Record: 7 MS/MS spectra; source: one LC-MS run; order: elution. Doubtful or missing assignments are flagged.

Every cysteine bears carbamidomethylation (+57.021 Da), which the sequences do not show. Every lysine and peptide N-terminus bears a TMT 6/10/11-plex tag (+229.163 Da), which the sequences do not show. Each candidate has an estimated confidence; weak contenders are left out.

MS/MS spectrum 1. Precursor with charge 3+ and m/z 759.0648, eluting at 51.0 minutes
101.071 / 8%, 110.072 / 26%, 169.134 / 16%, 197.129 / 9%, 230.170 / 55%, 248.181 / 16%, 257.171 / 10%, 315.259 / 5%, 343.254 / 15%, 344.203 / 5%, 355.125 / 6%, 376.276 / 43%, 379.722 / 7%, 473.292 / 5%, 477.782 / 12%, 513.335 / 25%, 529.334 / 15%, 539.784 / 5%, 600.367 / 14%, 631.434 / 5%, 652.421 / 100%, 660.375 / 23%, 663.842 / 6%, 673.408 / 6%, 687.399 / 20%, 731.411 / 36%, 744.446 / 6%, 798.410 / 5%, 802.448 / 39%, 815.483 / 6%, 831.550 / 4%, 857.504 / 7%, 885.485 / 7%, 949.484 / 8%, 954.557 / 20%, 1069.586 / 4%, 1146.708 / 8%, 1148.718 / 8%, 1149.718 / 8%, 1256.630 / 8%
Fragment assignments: imm. Q at 101.071, imm. H at 110.072, int PV-CO at 169.134, int PV at 197.129, whole tag at 230.170, y2++ at 257.171, a1 at 315.259, b1 at 343.254, y4++ at 344.203, y1 at 376.276, y5++ at 379.722, y7++ at 477.782, y2 at 513.335, b2 at 529.334, y3 at 600.367, b3 at 660.375, y4 at 687.399, b4 at 731.411, b5 at 802.448, y6 at 857.504, b6-CH4SO at 885.485, b6 at 949.484, y7 at 954.557, y8 at 1069.586, b9-CH4SO at 1256.630
Top candidate: LWMAAM(ox)QQDPVASSHK selected as M+1 (95%)
Molecular formula: C94[13C]8H162N24[15N]2O28S2
Cleavages seen: 14 of 15
Precursor neutral mass: 2274.173 Da (M+1 peak)

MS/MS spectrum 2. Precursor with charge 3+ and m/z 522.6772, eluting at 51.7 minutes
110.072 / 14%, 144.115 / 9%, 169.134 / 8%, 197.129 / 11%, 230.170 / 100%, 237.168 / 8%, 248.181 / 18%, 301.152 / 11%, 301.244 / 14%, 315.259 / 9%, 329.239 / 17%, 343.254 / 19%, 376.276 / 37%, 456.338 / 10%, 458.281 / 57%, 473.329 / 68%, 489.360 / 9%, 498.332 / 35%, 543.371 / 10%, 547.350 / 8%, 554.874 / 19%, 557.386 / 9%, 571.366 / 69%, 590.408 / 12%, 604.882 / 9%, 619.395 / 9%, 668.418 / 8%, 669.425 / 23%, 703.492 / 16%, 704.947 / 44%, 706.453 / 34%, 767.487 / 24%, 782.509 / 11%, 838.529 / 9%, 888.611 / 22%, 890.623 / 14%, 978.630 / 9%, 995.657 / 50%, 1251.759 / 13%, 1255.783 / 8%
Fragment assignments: int PV-CO at 169.134, int PV at 197.129, whole tag at 230.170, y2++ at 237.168, a1 at 301.244, b1 at 329.239, y1 at 376.276, b2 at 458.281, y2 at 473.329, y7++ at 498.332, a3 at 543.371, b8++ at 547.350, y8++ at 554.874, b3 at 571.366, y9++ at 619.395, b4 at 668.418, y4-NH3 at 669.425, b5 at 767.487, y5-NH3 at 782.509, y7-NH3 at 978.630, y7 at 995.657
Top candidate: VEIPVLGRPK (99%)
Molecular formula: C67[13C]8H130N16[15N]2O17
Cleavages seen: 7 of 9
Precursor neutral mass: 1565.010 Da

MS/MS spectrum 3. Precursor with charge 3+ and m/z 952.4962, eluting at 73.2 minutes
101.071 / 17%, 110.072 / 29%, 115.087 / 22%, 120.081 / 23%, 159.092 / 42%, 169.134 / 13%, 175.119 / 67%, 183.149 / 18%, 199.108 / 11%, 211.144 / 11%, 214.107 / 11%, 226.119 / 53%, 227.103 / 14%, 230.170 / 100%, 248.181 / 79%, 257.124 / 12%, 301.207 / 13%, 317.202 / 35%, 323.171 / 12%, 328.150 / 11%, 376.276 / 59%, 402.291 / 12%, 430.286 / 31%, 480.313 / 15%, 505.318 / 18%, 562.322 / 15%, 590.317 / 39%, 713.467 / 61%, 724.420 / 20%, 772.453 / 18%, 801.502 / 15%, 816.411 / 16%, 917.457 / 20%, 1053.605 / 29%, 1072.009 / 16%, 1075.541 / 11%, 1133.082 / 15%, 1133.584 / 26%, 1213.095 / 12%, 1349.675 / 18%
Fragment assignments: imm. Q at 101.071, imm. W at 159.092, y1 at 175.119, whole tag at 230.170, b1 at 317.202, int PET at 328.150, a2 at 402.291, b2 at 430.286, a3 at 562.322, b3 at 590.317, y7 at 713.467, b5 at 816.411, b6 at 917.457, y10 at 1053.605, y20++ at 1133.082, y20++ 13C at 1133.584, y21++ at 1213.095
Top candidate: SLCPETWPMWAGRPQDGVAVLVR selected as M+1 (90%)
Molecular formula: C125[13C]4H201N34[15N]O34S2
Cleavages seen: 8 of 22
Precursor neutral mass: 2854.467 Da (M+1 peak)

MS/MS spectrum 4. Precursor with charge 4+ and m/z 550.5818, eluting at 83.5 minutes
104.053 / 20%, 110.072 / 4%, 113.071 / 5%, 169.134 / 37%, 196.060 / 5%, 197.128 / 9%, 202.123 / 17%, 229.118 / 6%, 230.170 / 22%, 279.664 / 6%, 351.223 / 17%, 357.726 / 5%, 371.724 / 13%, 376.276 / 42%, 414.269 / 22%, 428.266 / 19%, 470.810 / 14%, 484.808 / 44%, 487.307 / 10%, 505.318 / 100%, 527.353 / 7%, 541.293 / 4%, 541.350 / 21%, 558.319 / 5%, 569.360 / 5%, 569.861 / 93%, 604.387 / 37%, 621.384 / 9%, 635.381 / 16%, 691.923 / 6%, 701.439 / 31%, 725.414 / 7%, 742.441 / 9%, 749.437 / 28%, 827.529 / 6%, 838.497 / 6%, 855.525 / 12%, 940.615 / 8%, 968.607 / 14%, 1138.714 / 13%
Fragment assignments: imm. M at 104.053, int PV-CO at 169.134, int PV at 197.128, int DL at 229.118, whole tag at 230.170, b3++ at 279.664, y4++ at 351.223, b5++ at 371.724, y1 at 376.276, b6++ at 428.266, b7++ at 484.808, y2-H2O at 487.307, y2 at 505.318, b3-NH3 at 541.293, b8++ at 541.350, b3 at 558.319, b9++ at 569.861, y3 at 604.387, b10++ at 635.381, b11++ at 691.923, y4 at 701.439, b5-NH3 at 725.414, b5 at 742.441, b12++ at 749.437, a6 at 827.529, b6-NH3 at 838.497, b6 at 855.525, a7 at 940.615, b7 at 968.607, b9 at 1138.714
Top candidate: GRDLAILLGMLDPVEK selected as M+1 (99%)
Molecular formula: C93[13C]8H174N22[15N]2O27S
Cleavages seen: 12 of 15
Precursor neutral mass: 2198.298 Da (M+1 peak)

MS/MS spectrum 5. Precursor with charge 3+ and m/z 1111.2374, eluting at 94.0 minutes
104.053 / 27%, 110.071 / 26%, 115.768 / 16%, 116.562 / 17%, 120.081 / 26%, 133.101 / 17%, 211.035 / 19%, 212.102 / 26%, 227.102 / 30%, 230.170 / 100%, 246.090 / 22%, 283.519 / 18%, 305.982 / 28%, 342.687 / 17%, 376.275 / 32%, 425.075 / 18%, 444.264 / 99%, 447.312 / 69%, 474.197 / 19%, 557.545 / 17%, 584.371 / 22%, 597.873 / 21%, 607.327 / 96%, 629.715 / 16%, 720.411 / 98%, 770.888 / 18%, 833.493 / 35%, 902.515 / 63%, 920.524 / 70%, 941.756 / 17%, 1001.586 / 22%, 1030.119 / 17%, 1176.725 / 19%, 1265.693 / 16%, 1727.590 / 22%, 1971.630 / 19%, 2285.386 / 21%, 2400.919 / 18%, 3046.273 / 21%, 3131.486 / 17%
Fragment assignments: imm. M at 104.053, imm. H at 110.071, imm. F at 120.081, int PN at 212.102, int PE at 227.102, whole tag at 230.170, int MN at 246.090, y1 at 376.275, b2 at 444.264, y2 at 447.312, int PNFD at 474.197, y3 at 584.371, b3 at 607.327, b4 at 720.411, b5 at 833.493, b6-H2O at 902.515, b6 at 920.524, b7-H2O at 1001.586
Top candidate: VDYILSVMNVPNFDFPPEFYEHAK selected as M+2 (65%); or VDYILSVMNVPN(deam)FDFPPEFYEHAK selected as M+1 (15%); or VDYILSVMN(deam)VPNFDFPPEFYEHAK selected as M+1 (10%)
Precursor neutral mass: 3330.690 Da (M+2 peak)

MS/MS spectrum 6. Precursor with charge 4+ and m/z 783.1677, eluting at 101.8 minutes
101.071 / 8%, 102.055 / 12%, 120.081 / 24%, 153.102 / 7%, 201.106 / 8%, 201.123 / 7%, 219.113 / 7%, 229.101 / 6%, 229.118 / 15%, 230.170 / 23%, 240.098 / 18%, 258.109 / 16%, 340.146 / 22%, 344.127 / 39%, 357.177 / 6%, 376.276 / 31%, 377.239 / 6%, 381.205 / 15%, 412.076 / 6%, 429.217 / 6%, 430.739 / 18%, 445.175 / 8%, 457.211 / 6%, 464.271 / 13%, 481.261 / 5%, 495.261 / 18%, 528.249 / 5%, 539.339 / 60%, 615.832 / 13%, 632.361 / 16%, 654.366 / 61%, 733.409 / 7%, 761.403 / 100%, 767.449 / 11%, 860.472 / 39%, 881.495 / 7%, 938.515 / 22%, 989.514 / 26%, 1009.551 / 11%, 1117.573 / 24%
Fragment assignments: imm. Q at 101.071, imm. E at 102.055, imm. F at 120.081, int PM-CO at 201.106, int EV-CO at 201.123, int FA at 219.113, int PM at 229.101, int EV at 229.118, whole tag at 230.170, int EQ-H2O at 240.098, int EQ at 258.109, int PMD at 344.127, int VEQ at 357.177, y1 at 376.276, b1 at 377.239, int TPMD at 445.175, int PMDL at 457.211, b2 at 464.271, int PMDLA at 528.249, y2 at 539.339, b4 at 632.361, y3 at 654.366, a5 at 733.409, b5 at 761.403, y4 at 767.449, b6 at 860.472, y5 at 881.495, y6 at 938.515, b7 at 989.514, y7 at 1009.551, b8 at 1117.573
Top candidate: FSPAEVEQLFALTPMDLAGNIDYK selected as M+2 (99%)
Molecular formula: C138[13C]8H225N29[15N]2O42S
Cleavages seen: 14 of 23
Precursor neutral mass: 3128.642 Da (M+2 peak)

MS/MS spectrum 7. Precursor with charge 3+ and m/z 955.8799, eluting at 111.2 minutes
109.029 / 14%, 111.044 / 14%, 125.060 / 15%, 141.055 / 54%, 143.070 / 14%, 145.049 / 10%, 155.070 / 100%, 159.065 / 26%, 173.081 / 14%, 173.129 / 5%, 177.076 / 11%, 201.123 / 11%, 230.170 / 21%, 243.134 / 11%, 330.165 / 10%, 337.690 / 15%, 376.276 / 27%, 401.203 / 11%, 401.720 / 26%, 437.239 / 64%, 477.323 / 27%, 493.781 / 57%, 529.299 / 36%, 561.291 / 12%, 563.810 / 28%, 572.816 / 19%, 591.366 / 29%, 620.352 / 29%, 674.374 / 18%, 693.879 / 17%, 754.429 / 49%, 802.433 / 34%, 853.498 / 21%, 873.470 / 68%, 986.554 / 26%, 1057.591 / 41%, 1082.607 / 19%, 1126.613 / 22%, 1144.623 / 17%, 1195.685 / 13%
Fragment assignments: int SL-CO at 173.129, int SL at 201.123, whole tag at 230.170, int LE at 243.134, int SLE at 330.165, y1 at 376.276, int ASLE at 401.203, y2 at 477.323, b3 at 561.291, y3 at 591.366, b4 at 674.374, y4 at 754.429, b5 at 802.433, y5 at 853.498, b6 at 873.470, b7 at 986.554, b8 at 1057.591, y7 at 1082.607, b9-H2O at 1126.613, b9 at 1144.623, y8 at 1195.685
Top candidate: AEMLQALASLEAVLLQTVYNTK selected as M+1 (99%)
Molecular formula: C123[13C]8H220N28[15N]2O38S
Cleavages seen: 14 of 21
Precursor neutral mass: 2864.618 Da (M+1 peak)

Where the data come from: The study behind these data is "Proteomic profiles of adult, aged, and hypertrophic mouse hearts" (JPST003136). The sample analysed here came from Mus musculus. The study examines how protein isoform usage in the mouse heart changes with age and with isoproterenol-induced pathological hypertrophy, compared with the fetal gene program. Adult and aged mice of both sexes received saline or isoproterenol by osmotic pump for 7 or 14 days. Left ventricle proteomes were multiplexed with TMT 10-plex. Sample details: strain: C57BL/6J; material: heart left ventricle. Digestion enzyme: trypsin. MS instrument: Q Exactive | fragmentation: HCD.